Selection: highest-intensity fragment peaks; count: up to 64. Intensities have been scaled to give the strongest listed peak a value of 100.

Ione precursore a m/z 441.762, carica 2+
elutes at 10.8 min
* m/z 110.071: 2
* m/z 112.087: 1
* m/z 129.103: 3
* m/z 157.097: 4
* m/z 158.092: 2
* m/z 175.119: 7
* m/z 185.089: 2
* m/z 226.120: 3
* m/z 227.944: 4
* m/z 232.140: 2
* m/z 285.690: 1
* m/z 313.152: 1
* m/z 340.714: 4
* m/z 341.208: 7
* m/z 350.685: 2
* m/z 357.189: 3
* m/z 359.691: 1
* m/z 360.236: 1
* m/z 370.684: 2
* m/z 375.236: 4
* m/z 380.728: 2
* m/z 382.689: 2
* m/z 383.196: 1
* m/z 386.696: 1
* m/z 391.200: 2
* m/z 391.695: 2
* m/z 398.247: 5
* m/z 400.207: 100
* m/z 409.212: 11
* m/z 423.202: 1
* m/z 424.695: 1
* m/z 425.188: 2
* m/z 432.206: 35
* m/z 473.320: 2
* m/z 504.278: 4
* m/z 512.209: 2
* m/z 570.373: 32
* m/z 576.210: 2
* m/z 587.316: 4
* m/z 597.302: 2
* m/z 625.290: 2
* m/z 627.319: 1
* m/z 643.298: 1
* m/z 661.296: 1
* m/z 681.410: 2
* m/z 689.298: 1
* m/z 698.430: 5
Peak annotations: y5 (570.373), y1 (175.119), y6-NH3++ (341.208), y6 (698.430), y7++ (398.247), a2 (157.097), y1-NH3 (158.092), y6-NH3 (681.410), y2 (232.140), y4 (473.320), b3 (313.152), y5++ (285.690), imm R-NH3 (112.087), y3 (360.236)
Best match: SPQPLKGR
Confidence: high
Theoretical neutral mass: 881.5083 Da | Share of listed intensity explained: 26% | Backbone bonds with an ion: 7 of 7 | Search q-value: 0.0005 | Residues whose order the peaks leave open: none

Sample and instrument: The study covers Mus musculus and Heterocephalus glaber. Recorded for this sample: extract: in-gel tryptic digest. Protease for the digest: trypsin. Acquisition: HCD on Orbitrap Exploris 480.